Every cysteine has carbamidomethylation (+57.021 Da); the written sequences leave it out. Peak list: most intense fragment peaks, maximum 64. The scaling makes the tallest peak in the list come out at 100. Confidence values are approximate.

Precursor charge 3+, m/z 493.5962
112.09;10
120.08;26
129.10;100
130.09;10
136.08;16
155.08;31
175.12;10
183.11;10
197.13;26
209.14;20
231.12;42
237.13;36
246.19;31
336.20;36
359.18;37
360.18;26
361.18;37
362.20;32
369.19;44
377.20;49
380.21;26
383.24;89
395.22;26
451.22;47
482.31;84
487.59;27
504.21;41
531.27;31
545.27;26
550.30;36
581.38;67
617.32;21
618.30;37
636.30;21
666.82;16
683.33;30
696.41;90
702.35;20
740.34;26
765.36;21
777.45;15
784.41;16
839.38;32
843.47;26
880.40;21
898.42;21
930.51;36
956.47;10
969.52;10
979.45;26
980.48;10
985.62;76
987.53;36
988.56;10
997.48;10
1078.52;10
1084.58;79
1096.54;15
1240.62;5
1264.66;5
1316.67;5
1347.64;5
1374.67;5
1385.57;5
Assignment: EKHPGSFDVVHVK
Match confidence: 0.99
Also possible: n/a
PTMs: none
Formula: C67H103N19O19
Calculated mass: 1477.7678 Da
Mass error: -0.7 ppm
Neutral mass: 1477.767 Da
Identified fragments:
246.19 y2
383.24 y3
482.31 y4
581.38 y5
696.41 y6
843.47 y7
930.51 y8
987.53 y9
1084.58 y10
636.30 b6
898.42 b8
997.48 b9
1096.54 b10
969.52 y9-H2O
377.20 b3-H2O
531.27 b5-H2O
618.30 b6-H2O
765.36 b7-H2O
880.40 b8-H2O
979.45 b9-H2O
1078.52 b10-H2O
487.59 parent-H2O³⁺
155.08 int PG
237.13 int VH
336.20 int VVH
504.21 int PGSFD
120.08 F immonium

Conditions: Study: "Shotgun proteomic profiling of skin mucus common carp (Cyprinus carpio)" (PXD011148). This sample is of Cyprinus carpio origin. Recorded for this sample: material: skin mucus; treatment: Ichthyophthirius multifiliis exposure by cohabitation; time: 1 day post-exposure; group: exposed 1 day. Proteins were proteolysed with trypsin. Instrument: TripleTOF 5600.